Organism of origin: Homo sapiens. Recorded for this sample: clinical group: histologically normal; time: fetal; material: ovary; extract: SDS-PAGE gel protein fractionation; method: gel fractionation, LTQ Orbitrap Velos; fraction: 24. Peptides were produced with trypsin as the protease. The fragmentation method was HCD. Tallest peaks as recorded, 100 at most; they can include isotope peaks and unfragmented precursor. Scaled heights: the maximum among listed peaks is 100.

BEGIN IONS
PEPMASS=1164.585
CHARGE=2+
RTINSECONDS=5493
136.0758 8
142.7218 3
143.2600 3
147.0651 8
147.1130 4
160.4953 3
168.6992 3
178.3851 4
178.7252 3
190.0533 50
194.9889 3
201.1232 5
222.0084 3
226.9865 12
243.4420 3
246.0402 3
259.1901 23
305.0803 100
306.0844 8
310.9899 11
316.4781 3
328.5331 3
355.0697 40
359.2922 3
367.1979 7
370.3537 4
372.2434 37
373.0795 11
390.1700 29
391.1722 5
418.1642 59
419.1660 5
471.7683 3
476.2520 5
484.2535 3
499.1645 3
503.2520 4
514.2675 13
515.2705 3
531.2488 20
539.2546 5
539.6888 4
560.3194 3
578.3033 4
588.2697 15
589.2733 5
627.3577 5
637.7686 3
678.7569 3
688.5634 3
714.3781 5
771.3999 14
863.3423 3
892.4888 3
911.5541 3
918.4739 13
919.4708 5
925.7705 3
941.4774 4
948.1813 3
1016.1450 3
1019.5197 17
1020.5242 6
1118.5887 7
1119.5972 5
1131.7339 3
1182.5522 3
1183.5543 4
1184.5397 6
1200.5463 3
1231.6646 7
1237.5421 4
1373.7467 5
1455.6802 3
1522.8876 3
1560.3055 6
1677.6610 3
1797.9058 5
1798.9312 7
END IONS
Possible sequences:
- [Acetyl]-M[Oxidation]DLIGFGYAALVTFGSIFGYK (0.99)
Mods: acetylation on the N-terminus and oxidation on M1
Elemental formula: C112H162N22O30S
Calculated mass: 2327.1548 Da
Cleavages seen: 15 of 20
Species: Homo sapiens
Precursor neutral mass: 2327.155 Da
Order taken from the database: F6-Y8, S16-I17, G19-Y20
Marked peaks: Y immonium = 136.0758, y1 = 147.1130, b1 = 190.0533, internal-VT = 201.1232, b2 = 305.0803, b2 iso1 = 306.0844, y3 = 367.1979, a3 = 390.1700, a3 iso1 = 391.1722, b3 = 418.1642, b3 iso1 = 419.1660, a4 = 503.2520, y4 = 514.2675, y4 iso1 = 515.2705, b4 = 531.2488, b5 = 588.2697, b5 iso1 = 589.2733, y6 = 714.3781, y7 = 771.3999, y8 = 918.4739, y8 iso1 = 919.4708, y9 = 1019.5197, y9 iso1 = 1020.5242, y10 = 1118.5887, y10 iso1 = 1119.5972, y11 = 1231.6646, y13 = 1373.7467, y17 = 1797.9058